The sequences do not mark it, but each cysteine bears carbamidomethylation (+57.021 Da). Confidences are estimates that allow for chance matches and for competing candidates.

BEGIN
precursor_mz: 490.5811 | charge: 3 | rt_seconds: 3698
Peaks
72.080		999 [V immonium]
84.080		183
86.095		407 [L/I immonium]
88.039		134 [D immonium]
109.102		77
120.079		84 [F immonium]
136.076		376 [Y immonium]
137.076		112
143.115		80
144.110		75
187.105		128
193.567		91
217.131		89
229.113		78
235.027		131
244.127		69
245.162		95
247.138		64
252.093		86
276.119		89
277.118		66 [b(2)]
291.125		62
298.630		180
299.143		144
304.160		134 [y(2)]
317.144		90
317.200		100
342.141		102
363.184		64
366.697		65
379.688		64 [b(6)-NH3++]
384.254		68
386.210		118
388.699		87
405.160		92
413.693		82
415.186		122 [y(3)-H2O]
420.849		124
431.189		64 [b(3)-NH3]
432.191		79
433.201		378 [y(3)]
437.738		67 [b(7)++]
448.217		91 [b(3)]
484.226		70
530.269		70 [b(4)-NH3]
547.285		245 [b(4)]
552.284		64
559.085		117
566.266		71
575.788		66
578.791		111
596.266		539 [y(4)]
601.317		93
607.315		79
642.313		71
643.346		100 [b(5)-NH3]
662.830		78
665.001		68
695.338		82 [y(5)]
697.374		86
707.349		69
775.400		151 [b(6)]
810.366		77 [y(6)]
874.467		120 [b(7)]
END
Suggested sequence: FEK(+43.01)VLDVYEER
Est. probability: 80%
Close rivals: (+43.01)-FEKVLDVYEER (10%)
These differ only in where the modification sits.
Source protein: glutathione transferase (L484_009075, W9QWQ9)
Residues: 142-152
Neutral mass: 1468.721 Da

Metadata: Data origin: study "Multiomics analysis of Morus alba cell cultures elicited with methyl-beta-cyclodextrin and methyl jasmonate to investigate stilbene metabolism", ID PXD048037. The sample derives from Morus alba. Recorded for this sample: material: suspension culture cells; extract: total protein, phenol extraction, tryptic digest. The protease used was trypsin. Tandem mass spectra were obtained on 6550 iFunnel Q-TOF LC/MS by means of CID fragmentation.